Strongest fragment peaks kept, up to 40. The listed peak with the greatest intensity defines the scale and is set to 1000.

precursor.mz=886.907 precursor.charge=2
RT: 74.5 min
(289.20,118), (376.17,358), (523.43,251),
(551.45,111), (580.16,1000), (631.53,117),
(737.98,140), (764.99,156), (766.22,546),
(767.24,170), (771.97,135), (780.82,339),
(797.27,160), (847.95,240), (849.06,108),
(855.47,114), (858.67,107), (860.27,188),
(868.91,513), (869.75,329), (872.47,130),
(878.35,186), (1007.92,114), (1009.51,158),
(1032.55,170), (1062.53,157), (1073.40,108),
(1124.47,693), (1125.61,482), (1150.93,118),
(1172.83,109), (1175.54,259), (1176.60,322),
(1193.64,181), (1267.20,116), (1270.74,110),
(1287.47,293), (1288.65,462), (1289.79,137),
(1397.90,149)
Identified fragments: y2 +NR 289.20, y3 +S 376.17, y4 +F 523.43, y5 +G 580.16, y6 +W 766.22, y8 +NE 1009.51, y9 +D 1124.47, y10 +Y 1287.47, y12(2+) +SW 780.82, b9 1193.64, y12-H2O(2+) 771.97, b7-H2O 860.27, b9-H2O 1175.54, y6 isotope 767.24, y9 isotope 1125.61
Potential peptides:
1. VLSWYDNEWGFSNR | 99%
Modifications: none; Monoisotopic mass: 1771.7954 Da; Backbone bonds with an ion: 9 of 13; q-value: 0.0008; Neutral mass: 1771.799 Da

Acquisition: The digest was prepared with trypsin. Note that the instrument was LTQ Orbitrap Elite. The fragment scans are low resolution (about ±0.5 m/z).